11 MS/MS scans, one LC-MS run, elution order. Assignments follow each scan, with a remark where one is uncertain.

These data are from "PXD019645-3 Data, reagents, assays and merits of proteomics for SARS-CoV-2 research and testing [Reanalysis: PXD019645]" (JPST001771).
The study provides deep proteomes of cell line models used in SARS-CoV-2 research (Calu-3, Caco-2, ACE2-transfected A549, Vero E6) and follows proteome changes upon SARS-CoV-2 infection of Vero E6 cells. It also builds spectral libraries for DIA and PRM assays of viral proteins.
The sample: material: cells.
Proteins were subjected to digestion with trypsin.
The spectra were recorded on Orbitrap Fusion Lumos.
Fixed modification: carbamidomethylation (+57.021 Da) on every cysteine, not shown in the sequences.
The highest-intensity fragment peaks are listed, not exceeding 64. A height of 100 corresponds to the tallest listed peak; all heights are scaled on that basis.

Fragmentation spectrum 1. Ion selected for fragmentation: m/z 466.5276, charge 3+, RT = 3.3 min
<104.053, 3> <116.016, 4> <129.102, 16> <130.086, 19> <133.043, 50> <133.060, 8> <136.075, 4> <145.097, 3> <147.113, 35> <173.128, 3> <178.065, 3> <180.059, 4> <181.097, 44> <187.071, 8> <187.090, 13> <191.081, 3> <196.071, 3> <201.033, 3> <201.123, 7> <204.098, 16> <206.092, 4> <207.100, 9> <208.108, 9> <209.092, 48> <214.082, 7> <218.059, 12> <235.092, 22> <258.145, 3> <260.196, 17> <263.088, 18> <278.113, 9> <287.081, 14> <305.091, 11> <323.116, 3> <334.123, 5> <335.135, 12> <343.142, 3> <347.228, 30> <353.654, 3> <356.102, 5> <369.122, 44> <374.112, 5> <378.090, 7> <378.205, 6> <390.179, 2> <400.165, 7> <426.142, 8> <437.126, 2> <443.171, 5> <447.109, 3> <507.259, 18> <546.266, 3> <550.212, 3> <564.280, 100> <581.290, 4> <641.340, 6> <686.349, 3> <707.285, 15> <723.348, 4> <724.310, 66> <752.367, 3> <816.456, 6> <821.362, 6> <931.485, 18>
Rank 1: none found
Measured neutral mass: 1396.561 Da

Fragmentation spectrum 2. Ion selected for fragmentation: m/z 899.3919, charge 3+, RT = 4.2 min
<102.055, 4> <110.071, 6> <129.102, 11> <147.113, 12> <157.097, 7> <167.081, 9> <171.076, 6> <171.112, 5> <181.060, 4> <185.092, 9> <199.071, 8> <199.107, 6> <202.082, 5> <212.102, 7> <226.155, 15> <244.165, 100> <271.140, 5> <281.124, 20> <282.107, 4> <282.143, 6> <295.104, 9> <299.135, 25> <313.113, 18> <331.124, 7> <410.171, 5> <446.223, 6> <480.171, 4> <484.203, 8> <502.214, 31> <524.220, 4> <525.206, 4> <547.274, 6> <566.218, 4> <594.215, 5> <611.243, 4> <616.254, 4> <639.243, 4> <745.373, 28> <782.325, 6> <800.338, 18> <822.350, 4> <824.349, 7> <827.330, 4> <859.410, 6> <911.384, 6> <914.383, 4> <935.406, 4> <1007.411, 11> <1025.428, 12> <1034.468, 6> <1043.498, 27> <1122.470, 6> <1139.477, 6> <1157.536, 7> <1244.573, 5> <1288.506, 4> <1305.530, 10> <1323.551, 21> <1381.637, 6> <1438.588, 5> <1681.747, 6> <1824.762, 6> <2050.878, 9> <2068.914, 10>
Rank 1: not identified
Measured neutral mass: 2695.154 Da

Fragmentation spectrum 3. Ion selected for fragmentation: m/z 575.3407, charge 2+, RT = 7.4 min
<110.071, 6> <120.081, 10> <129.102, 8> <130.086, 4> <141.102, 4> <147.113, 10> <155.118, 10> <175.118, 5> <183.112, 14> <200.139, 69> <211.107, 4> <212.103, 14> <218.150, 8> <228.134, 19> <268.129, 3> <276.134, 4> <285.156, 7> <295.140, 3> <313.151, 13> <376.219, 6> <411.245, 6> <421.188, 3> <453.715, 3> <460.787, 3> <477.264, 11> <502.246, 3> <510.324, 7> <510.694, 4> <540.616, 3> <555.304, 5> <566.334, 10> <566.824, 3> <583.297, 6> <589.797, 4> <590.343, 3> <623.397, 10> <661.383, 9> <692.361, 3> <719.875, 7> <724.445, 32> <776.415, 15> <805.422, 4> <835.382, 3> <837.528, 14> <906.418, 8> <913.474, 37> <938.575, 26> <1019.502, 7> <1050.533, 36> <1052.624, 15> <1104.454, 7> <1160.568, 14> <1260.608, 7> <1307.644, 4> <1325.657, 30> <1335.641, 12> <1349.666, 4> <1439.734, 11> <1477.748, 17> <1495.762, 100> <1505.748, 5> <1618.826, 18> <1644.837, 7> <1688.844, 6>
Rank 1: no confident match
Measured neutral mass: 1148.667 Da
A peptide near this m/z would explain some peaks: NLGLFQHHDAITGTAK, 3+, precursor 574.97. Ions: y1 147.11, y2 218.15, b2 228.13, b3 285.16, y4 376.22, y5 477.26, y7 661.38, y8 776.42, y9 913.47, y10 1050.53, y12 1325.66, y14 1495.76, b14 1505.75

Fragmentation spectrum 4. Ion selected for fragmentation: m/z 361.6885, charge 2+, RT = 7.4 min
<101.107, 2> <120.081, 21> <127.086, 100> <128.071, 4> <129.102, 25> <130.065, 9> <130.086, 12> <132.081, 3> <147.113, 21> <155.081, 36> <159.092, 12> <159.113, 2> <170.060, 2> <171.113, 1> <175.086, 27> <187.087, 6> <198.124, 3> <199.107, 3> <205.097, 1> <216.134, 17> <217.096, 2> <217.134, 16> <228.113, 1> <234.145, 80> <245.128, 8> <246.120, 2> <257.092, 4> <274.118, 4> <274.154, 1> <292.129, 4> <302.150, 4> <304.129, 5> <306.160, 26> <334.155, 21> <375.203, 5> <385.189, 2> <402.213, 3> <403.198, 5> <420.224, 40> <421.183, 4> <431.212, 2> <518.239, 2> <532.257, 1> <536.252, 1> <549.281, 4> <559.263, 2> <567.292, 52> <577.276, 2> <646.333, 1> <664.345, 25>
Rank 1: unidentified
Measured neutral mass: 721.362 Da

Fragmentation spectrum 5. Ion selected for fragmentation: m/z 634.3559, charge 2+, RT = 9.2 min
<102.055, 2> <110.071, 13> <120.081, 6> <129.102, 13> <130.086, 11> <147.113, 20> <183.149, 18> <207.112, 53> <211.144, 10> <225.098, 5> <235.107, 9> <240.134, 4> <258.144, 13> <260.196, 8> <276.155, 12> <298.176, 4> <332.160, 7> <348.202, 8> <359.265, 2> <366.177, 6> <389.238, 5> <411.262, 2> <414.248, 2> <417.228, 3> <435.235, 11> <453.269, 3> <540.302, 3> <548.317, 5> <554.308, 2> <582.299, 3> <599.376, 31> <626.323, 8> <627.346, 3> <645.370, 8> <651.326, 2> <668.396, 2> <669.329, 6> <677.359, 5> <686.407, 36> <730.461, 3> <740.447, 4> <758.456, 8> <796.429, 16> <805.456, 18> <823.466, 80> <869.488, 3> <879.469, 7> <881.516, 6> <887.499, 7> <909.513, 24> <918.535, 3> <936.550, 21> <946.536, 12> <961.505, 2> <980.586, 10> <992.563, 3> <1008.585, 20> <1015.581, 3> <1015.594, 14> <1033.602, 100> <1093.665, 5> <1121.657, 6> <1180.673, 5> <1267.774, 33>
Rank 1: none found
Measured neutral mass: 1266.697 Da

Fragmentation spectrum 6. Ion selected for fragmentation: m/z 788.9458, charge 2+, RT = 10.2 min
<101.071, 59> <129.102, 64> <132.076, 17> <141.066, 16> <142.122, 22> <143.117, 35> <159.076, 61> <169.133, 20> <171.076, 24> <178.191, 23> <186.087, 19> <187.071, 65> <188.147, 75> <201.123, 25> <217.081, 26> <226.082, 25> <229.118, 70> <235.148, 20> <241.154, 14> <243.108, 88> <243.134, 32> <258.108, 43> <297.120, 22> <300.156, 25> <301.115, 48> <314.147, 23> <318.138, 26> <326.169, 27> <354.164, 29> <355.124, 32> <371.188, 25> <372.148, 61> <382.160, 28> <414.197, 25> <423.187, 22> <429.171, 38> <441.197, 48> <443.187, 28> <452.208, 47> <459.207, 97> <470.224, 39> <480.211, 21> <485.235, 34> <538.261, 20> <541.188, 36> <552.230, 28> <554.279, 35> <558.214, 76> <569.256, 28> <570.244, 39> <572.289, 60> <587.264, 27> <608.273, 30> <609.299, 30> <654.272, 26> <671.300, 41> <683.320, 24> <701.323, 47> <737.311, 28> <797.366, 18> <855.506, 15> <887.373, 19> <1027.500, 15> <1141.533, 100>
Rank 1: unassigned
Measured neutral mass: 1575.877 Da

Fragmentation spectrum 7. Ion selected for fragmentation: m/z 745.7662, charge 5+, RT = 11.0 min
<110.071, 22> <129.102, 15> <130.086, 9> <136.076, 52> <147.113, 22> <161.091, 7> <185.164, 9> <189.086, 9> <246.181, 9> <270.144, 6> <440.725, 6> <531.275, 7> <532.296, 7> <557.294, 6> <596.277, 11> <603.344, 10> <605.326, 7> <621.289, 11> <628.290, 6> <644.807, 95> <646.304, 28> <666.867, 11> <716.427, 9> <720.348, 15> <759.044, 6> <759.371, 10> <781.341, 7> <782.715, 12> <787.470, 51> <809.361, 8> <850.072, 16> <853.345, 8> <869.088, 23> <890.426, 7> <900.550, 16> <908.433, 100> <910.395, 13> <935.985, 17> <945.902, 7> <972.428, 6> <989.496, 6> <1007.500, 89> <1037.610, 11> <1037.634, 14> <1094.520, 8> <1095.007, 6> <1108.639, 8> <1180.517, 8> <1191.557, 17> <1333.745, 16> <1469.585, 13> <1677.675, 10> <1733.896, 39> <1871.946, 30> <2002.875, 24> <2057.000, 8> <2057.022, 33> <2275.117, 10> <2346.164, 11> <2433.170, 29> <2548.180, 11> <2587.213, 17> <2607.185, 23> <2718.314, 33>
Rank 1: no reliable match
Measured neutral mass: 3723.795 Da

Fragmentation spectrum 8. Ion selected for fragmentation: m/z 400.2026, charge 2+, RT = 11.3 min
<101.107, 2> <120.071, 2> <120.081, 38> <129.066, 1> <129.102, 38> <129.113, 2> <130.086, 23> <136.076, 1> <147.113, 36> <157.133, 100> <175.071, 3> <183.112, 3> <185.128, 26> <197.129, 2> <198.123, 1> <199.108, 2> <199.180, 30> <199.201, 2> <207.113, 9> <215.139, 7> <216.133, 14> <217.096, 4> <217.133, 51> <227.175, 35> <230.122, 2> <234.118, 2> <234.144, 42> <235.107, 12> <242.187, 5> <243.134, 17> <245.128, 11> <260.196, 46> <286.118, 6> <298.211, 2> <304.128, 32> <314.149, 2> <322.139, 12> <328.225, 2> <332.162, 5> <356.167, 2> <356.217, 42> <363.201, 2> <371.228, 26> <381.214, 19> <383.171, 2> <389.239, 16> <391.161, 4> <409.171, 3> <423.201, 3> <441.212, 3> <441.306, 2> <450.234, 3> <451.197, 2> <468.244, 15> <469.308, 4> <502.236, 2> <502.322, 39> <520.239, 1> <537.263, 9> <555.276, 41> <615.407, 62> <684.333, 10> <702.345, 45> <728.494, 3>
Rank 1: no peptide assigned
Measured neutral mass: 798.391 Da

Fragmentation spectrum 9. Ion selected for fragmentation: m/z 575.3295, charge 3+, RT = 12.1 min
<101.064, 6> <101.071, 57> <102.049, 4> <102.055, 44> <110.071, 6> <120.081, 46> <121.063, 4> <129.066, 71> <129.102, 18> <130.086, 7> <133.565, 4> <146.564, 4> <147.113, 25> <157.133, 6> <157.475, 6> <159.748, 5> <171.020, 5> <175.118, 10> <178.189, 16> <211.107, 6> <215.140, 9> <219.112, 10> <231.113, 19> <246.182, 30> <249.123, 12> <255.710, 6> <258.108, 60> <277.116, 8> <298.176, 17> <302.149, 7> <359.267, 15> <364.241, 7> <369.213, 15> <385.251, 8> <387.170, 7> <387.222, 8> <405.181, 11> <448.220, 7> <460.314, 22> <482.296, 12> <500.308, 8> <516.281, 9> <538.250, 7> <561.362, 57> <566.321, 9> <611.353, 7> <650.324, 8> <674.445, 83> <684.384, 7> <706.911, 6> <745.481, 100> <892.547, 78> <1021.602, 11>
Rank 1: no reliable match
Measured neutral mass: 1722.967 Da

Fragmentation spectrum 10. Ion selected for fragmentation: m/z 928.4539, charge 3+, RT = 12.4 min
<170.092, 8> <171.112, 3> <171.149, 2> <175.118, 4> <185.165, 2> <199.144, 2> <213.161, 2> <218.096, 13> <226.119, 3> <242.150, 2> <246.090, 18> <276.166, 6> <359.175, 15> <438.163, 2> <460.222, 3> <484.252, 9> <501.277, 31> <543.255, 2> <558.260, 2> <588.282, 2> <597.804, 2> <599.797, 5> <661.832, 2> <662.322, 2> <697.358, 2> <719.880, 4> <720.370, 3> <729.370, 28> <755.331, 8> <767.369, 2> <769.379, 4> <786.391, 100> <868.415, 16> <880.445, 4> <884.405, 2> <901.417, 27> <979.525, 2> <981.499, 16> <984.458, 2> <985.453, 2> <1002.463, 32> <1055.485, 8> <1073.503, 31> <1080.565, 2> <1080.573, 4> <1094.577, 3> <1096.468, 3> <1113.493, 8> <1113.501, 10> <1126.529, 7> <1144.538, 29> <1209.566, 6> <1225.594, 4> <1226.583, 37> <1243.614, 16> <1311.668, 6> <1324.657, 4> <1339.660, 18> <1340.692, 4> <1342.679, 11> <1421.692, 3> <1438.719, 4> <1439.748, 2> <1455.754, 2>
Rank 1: not identified
Measured neutral mass: 2782.340 Da

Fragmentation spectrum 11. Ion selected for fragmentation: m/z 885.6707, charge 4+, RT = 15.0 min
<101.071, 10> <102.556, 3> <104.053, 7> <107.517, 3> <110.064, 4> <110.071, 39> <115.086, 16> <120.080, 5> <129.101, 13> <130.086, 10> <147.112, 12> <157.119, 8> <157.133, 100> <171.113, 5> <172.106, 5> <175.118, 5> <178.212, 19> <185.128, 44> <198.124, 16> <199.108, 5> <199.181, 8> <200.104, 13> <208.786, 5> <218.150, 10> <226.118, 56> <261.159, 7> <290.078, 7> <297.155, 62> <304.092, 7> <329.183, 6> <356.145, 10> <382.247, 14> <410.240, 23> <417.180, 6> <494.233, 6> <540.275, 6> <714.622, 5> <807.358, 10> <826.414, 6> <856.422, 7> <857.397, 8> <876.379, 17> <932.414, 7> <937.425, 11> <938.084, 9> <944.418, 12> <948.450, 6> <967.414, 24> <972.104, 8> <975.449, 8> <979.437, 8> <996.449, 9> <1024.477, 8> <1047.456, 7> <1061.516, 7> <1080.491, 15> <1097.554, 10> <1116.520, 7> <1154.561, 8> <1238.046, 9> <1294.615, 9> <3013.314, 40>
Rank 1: not identified
Measured neutral mass: 3538.654 Da